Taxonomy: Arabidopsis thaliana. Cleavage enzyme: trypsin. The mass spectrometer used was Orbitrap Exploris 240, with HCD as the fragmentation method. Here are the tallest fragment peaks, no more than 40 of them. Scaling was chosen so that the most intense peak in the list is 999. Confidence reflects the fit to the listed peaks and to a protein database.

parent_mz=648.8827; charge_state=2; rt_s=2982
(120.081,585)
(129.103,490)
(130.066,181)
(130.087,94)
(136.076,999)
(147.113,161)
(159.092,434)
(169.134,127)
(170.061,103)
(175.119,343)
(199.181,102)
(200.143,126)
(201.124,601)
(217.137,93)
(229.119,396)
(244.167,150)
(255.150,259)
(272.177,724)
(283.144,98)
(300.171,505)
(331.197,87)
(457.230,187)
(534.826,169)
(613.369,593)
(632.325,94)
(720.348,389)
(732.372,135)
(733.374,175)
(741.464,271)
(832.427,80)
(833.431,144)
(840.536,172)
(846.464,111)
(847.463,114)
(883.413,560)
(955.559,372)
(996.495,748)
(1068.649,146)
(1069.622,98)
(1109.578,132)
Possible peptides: {"DIIN[+0.9840]VKPLIDR": "99%"}
Elemental formula: C58H101N15O18 | Calculated monoisotopic mass: 1295.7449 Da | Precursor mass error: +4.6 ppm | Order not fixed by the main ion series: D1-I2, P7-D10
Explained peaks: y1+ 175.119 | a2+ 201.124 | b2+ 229.119 | b4+ 457.230 | y9++ 534.826 | y5+ 613.369 | y6+ 741.464 | y7+ 840.536 | y8+ 955.559 | y9+ 1068.649